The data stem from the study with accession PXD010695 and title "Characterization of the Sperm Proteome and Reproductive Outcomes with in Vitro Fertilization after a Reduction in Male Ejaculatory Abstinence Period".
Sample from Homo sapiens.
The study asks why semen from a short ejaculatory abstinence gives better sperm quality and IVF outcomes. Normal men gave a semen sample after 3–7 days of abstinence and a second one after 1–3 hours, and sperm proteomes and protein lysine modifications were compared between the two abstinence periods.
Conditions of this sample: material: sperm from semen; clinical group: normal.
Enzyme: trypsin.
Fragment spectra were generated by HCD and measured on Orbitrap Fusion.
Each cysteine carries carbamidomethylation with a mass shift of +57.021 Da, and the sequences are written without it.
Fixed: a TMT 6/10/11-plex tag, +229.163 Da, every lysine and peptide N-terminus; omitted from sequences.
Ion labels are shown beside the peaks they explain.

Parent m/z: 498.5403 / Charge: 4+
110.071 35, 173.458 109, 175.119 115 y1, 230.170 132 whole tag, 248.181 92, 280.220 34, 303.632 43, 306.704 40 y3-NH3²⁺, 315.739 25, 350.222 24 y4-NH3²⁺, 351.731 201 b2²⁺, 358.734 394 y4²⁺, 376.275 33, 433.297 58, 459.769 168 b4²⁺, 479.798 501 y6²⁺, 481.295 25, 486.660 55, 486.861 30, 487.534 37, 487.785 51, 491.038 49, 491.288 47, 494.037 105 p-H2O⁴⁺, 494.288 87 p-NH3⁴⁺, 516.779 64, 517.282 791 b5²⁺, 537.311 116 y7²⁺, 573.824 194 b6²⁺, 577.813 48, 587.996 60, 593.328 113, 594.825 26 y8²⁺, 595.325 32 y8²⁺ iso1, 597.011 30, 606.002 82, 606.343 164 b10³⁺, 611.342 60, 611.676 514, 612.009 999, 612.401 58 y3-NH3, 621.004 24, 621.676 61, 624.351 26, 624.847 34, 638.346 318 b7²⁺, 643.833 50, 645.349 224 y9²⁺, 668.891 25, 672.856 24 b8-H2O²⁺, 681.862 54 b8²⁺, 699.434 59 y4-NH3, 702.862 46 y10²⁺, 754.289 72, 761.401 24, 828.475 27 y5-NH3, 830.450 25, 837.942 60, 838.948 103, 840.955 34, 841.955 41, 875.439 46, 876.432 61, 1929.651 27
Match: KDTDDIESPKR
Conf.: 99%
Mods: only the fixed ones
Molecular formula: C77[13C]12H150N19[15N]3O28
Monoisotopic mass: 1990.1304 Da
Error: +0.9 ppm
Explained intensity: 53%
Cleavages seen: 9 of 10
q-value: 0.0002
Protein match: LIM and calponin homology domains-containing protein 1 (LIMCH1, Q9UPQ0)
Precursor neutral mass: 1990.132 Da
Residues whose order the peaks leave open: P9-K10